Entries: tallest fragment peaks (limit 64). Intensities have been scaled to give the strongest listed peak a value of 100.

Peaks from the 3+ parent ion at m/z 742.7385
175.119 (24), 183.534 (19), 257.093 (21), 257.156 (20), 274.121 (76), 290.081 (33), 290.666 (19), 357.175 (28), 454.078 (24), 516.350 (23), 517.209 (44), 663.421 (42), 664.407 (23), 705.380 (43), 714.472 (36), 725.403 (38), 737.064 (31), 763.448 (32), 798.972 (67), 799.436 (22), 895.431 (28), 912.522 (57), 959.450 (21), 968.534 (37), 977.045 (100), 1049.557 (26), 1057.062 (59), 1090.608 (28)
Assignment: LC[Carbamidomethyl]ENIAGHLKDAQIFIQKK
Assignment confidence: about even, 50%
Other candidates: LC[Carbamidomethyl]ENIAGHLKDAQLFIQKK (about even, 50%)
Precursor neutral mass: 2225.194 Da
Assigned peaks (best match):
175.119 24 unassigned
183.534 19 unassigned
257.093 21 unassigned
257.156 20 unassigned
274.121 76 b2
290.081 33 internal-C[Carbamidomethyl]E
290.666 19 unassigned
357.175 28 internal-ENI
454.078 24 unassigned
516.350 23 y4
517.209 44 b4
663.421 42 y5
664.407 23 unassigned
705.380 43 unassigned
714.472 36 unassigned
725.403 38 unassigned
737.064 31 parent-NH3³⁺
763.448 32 y13²⁺
798.972 67 y14²⁺
799.436 22 unassigned
895.431 28 unassigned
912.522 57 y16²⁺
959.450 21 unassigned
968.534 37 y17-NH3²⁺
977.045 100 y17²⁺
1049.557 26 unassigned
1057.062 59 y18²⁺
1090.608 28 y9

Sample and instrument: Derived from Homo sapiens. Experimental condition: material: retinal pigment epithelium, organelle-enriched fraction; clinical group: no AMD (Minnesota Grading System stage 1). Enzyme used for proteolysis: trypsin. The experiment used Orbitrap Fusion Lumos as its mass spectrometer.